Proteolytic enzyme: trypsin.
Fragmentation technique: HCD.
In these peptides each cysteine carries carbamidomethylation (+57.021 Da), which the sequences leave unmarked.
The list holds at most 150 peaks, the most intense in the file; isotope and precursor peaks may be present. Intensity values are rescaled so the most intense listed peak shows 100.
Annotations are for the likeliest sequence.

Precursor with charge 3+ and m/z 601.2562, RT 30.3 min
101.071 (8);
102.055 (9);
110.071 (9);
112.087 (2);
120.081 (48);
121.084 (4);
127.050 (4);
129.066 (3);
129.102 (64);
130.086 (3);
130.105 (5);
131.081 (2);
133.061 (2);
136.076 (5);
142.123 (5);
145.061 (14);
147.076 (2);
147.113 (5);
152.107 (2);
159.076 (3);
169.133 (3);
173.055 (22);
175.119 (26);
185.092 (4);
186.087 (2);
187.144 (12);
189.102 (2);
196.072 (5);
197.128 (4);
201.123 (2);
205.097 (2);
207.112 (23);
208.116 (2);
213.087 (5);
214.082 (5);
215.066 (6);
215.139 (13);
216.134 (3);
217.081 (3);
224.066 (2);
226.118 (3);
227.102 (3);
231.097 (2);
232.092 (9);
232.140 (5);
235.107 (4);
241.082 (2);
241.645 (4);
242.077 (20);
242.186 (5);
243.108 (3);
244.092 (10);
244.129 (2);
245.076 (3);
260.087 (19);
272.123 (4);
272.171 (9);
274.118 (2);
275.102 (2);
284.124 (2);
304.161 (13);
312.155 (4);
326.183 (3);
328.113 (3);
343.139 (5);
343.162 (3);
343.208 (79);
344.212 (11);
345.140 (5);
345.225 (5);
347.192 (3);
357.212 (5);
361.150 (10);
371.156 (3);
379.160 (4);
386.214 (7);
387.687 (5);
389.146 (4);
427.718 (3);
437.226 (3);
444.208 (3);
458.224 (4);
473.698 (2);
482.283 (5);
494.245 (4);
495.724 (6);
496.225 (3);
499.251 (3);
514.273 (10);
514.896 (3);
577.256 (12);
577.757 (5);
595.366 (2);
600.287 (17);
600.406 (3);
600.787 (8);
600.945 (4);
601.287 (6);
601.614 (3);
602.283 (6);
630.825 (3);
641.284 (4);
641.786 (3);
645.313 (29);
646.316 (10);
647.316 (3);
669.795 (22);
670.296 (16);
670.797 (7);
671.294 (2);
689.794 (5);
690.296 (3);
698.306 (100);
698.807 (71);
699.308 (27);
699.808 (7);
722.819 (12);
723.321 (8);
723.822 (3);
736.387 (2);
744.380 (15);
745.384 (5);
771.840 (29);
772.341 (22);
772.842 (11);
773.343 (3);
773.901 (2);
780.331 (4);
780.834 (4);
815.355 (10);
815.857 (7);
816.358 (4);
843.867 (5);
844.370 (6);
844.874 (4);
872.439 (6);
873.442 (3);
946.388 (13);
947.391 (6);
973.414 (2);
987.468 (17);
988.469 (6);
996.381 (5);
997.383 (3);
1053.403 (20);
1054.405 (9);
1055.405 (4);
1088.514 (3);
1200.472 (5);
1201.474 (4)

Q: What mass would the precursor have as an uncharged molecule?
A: Using (m/z − 1.00728) × 3, the mass is 1800.747 Da.

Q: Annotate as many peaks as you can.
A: 175.119 [y(1) +R], 343.208 [y(3) +PA], 387.687 [y(6)^2+ +CRD], 495.724 [y(8)^2+ +SE], 577.256 [y(9)^2+ +Y], 641.284 [y(10)^2+ +Q], 669.795 [y(11)^2+ +G], 698.306 [y(12)^2+ +G], 771.840 [y(13)^2+ +F], 514.896 [y(13)^3+], 815.355 [y(14)^2+ +S], 843.867 [y(15)^2+ +G], 173.055 [b(2) +N(+0.98)G], 260.087 [b(3) +S], 326.183 [y(3)-NH3], 973.414 [y(8)-NH3], 689.794 [y(12)-NH3^2+], 242.077 [b(3)-H2O], 389.146 [b(4)-H2O], 145.061 [a(2)], 232.092 [a(3)], 185.092 [int. DP-CO], 186.087 [int. GQ], 205.097 [int. FG], 207.112 [int. SF-CO], 213.087 [int. DP], 217.081 [int. SE], 235.107 [int. SF], 243.108 [int. GGQ], 284.124 [int. DPA], 361.150 [int. QYS-H2O], 379.160 [int. QYS], 101.071 [immonium Q], 102.055 [immonium E], 112.087 [immonium R-NH3], 120.081 [immonium F], 136.076 [immonium Y], 121.084 [immonium F M+1], 208.116 [int. SF-CO M+1], 344.212 [y(3) M+1], 496.225 [y(8)^2+ M+1], 577.757 [y(9)^2+ M+1], 641.786 [y(10)^2+ M+1], 670.296 [y(11)^2+ M+1], 670.797 [y(11)^2+ M+2], 671.294 [y(11)^2+ M+3], 690.296 [y(12)-NH3^2+ M+1], 698.807 [y(12)^2+ M+1], 699.308 [y(12)^2+ M+2], 699.808 [y(12)^2+ M+3], 772.341 [y(13)^2+ M+1], 772.842 [y(13)^2+ M+2], 773.343 [y(13)^2+ M+3], 815.857 [y(14)^2+ M+1], 816.358 [y(14)^2+ M+2], 844.370 [y(15)^2+ M+1], 844.874 [y(15)^2+ M+2]

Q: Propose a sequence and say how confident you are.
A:
1. N(+0.98)GSFGGQYSECRDPAR, probability 0.99